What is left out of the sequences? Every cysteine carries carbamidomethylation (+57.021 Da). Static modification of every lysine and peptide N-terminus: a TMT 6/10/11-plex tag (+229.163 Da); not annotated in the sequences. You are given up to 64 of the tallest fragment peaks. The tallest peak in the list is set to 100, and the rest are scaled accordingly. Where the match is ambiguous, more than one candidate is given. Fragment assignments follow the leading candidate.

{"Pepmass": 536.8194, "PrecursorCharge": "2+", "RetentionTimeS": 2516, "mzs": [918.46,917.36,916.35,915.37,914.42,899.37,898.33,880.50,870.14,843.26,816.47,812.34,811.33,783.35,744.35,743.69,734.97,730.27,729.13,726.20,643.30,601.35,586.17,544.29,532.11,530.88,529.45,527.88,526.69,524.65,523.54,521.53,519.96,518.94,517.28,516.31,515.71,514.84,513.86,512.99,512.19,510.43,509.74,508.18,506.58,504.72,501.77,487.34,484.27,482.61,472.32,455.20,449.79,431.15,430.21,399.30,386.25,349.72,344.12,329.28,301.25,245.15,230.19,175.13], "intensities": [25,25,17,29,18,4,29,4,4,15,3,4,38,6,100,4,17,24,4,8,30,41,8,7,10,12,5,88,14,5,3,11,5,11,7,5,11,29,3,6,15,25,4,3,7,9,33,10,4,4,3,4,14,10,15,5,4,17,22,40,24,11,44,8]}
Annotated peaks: 175.13 y1; 245.15 y2-NH3; 301.25 a1; 329.28 b1; 430.21 b2; 455.20 y4-NH3; 472.32 y4; 487.34 b3; 512.19 y5-NH3; 512.99 y5-NH3 M+1; 516.31 a4; 527.88 parent-H2O(2+); 544.29 b4; 586.17 y6; 601.35 b5; 643.30 y7; 744.35 y8; 811.33 b7; 812.34 b7 M+1; 880.50 b8-H2O; 898.33 b8; 899.37 b8 M+1
Assignment: VTGGGPLSR (very strong)
PTMs: only the fixed ones; Molecular formula: C43[13C]4H82N13[15N]O14; Mass error: +0.3 ppm; Share of listed intensity explained: 48%; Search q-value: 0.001; From protein: Ankyrin repeat domain 34A (Ankrd34a, B2RW11); Species: Mus musculus

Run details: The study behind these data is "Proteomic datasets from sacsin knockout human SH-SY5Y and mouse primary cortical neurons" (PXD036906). organism=Mus musculus. The enzyme used for digestion was trypsin. Ion dissociation was performed by CID. Fragments were measured at unit resolution, so match them within 0.5 m/z.